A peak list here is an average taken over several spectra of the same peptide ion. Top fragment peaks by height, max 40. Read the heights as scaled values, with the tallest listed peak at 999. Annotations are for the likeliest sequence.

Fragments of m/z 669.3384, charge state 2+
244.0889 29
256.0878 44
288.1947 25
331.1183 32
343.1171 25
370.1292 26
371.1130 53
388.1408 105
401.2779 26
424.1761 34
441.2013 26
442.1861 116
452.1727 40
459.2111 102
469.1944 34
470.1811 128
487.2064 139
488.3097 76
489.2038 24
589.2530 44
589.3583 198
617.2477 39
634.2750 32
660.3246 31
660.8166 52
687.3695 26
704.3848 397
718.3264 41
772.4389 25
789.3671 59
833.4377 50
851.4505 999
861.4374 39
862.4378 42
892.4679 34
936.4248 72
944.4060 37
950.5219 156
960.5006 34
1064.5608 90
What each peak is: 288.1947 y2 +LR, 401.2779 y3 +I, 488.3097 y4 +S, 589.3583 y5 +T, 704.3848 y6 +D, 851.4505 y7 +F, 950.5219 y8 +V, 1064.5608 y9 +N, 388.1408 b4, 487.2064 b5 +V, 634.2750 b6 +F, 833.4377 y7-H2O, 256.0878 b3-H2O, 370.1292 b4-H2O, 371.1130 b4-NH3, 469.1944 b5-H2O, 470.1811 b5-NH3, 617.2477 b6-NH3, 459.2111 a5, 660.3246 precursor-H2O(2+), 660.8166 precursor-NH3(2+), 244.0889 internal EN, 331.1183 internal SEN
Likeliest peptide: GSENVFDTSILR, high, 99%
Matched intensity: 80% | Cleavages seen: 8 of 11

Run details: Source organism: Zea mays. Fragmentation | CID.